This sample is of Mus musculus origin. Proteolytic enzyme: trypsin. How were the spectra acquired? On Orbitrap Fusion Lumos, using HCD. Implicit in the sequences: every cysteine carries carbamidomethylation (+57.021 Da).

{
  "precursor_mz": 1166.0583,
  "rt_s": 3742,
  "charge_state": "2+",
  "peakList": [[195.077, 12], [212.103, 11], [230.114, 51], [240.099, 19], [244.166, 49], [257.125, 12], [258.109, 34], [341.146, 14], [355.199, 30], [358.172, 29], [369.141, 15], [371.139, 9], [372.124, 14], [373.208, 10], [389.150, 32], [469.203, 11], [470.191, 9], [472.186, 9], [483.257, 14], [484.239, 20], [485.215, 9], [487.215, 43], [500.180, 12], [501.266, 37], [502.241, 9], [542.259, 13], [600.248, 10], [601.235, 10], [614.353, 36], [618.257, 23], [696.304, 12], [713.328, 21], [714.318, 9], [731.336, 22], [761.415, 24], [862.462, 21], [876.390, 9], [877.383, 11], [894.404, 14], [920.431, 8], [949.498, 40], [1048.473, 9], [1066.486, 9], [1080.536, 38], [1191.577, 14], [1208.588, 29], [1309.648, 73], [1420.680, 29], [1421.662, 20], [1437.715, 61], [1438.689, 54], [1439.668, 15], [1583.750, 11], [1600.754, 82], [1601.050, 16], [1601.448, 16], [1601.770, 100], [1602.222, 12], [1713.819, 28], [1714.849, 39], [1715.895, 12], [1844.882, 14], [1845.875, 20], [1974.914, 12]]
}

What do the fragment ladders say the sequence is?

Taking the precursor at m/z 1166.0583 with its charge of 2+, we get a neutral mass of 2330.102 Da.

y series | from C-terminus | start H2O + H+ (19.018):
y2 244.166: +225.148 = a gap, perhaps K + P
y3 373.208: +129.042 = E
y4 501.266: +128.058 = Q
y5 614.353: +113.087 = L/I
y6 761.415: +147.062 = F
y7 862.462: +101.047 = T
y8 949.498: +87.036 = S
y9 1080.536: +131.038 = M
y10 1208.588: +128.052 = Q
y11 1309.648: +101.060 = T
y12 1437.715: +128.067 = Q
Last y -> MH+ (whole peptide): 893.39 = an unassigned stretch

b ladder as read from the N-terminus, with a proton (1.007) as the base:
b2 230.114: +229.107 = a gap, perhaps Q + T
b3 358.172: +128.058 = Q
b4 487.215: +129.043 = E
b5 618.257: +131.042 = M
b6 731.336: +113.079 = L/I
b7 894.404: +163.068 = Y

Partial sequence: [229.107 Da]QEMLYQTQMSTFLQE[225.148 Da]. Read L as L or I.

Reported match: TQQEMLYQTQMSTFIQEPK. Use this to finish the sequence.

The gap of 229.107 is TQ, calculated 229.106.
The gap of 225.148 is PK, calculated 225.148.
The peptide's calculated mass is 2330.092 Da.

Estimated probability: 99%
Matched peaks: 212.103 is b2-H2O+, 230.114 is b2+, 240.099 is internal QE-H2O, 244.166 is y2+, 257.125 is internal QQ, 258.109 is internal QE, 341.146 is b3-NH3+, 355.199 is y3-H2O+, 358.172 is b3+, 371.139 is internal QEM-H2O, 373.208 is y3+, 389.150 is internal QEM, 469.203 is b4-H2O+, 470.191 is b4-NH3+, 483.257 is y4-H2O+, 484.239 is y4-NH3+, 487.215 is b4+, 501.266 is y4+, 600.248 is b5-H2O+, 601.235 is b5-NH3+, 614.353 is y5+, 618.257 is b5+, 713.328 is b6-H2O+, 714.318 is b6-NH3+, 731.336 is b6+, 761.415 is y6+, 862.462 is y7+, 876.390 is b7-H2O+, 877.383 is b7-NH3+, 894.404 is b7+, 949.498 is y8+, 1080.536 is y9+, 1191.577 is y10-NH3+, 1208.588 is y10+, 1309.648 is y11+, 1420.680 is y12-NH3+, 1437.715 is y12+, 1583.750 is y13-NH3+, 1600.754 is y13+, 1601.770 is y13+ isotope, 1713.819 is y14+, 1844.882 is y15+, 1845.875 is y15+ isotope